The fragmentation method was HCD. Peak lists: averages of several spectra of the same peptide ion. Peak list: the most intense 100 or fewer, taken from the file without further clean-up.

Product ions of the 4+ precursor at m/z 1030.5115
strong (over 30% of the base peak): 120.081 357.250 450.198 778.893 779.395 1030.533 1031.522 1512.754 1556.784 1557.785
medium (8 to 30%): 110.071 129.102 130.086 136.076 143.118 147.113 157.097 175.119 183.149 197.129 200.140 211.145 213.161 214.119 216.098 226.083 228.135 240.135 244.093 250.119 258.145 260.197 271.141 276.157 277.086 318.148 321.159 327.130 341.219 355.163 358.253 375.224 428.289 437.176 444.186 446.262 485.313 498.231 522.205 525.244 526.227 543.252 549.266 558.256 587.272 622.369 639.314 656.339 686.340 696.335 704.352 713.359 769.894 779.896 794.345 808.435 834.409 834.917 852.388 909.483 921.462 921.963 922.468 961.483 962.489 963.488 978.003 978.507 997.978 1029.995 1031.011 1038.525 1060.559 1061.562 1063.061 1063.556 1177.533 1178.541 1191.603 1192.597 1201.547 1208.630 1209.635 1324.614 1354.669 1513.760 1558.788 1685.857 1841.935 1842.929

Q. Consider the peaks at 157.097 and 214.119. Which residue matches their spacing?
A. Taking the difference yields 57.022, in agreement with glycine (G), residue mass 57.021.

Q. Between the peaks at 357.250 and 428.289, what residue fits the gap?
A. The peaks are 71.039 apart, matching alanine (A) with residue mass 71.037.

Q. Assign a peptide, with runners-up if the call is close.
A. VGGGSNAIGMFADFINETNVGLIGVEPGGHGIETGEHGAPLK
How sure: 0.99

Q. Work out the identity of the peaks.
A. 110.07 imm(H); 120.08 imm(F); 129.10 a_2; 130.09 y_1-NH3; 147.11 y_1; 157.10 b_2; 183.15 internal PL-CO; 200.14 internal IN-CO; 211.15 internal PL; 214.12 b_3; 216.10 internal TN; 226.08 internal NE-H2O; 228.14 internal IN; 244.09 internal NE; 260.20 y_2; 271.14 b_4; 341.22 internal GLIG; 357.25 y_3; 358.25 y_3 M+1; 428.29 y_4; 485.31 y_5; 525.24 b_7-H2O; 526.23 b_7-NH3; 543.25 b_7; 622.37 y_6; 639.31 b_8-NH3; 656.34 b_8; 696.34 b_9-NH3; 713.36 b_9; 769.89 y_16-H2O++; 778.89 y_16++; 779.40 y_16++ M+1; 779.90 y_16++ M+2; 808.44 y_8; 834.41 y_17-H2O++; 834.92 y_17-H2O++ M+1; 909.48 y_9; 921.46 y_19++; 921.96 y_19++ M+1; 922.47 y_19++ M+2; 978.00 y_20++; 978.51 y_20++ M+1; 1038.53 y_10; 1063.06 y_22++; 1063.56 y_22++ M+1; 1177.53 b_13; 1178.54 b_13 M+1; 1191.60 y_12-NH3; 1192.60 y_12-NH3 M+1; 1208.63 y_12; 1209.64 y_12 M+1; 1324.61 b_14; 1556.78 y_16; 1557.79 y_16 M+1; 1558.79 y_16 M+2; 1841.94 y_19; 1842.93 y_19 M+1

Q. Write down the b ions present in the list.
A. b2, b3, b4, b7, b8, b9, b13 and b14.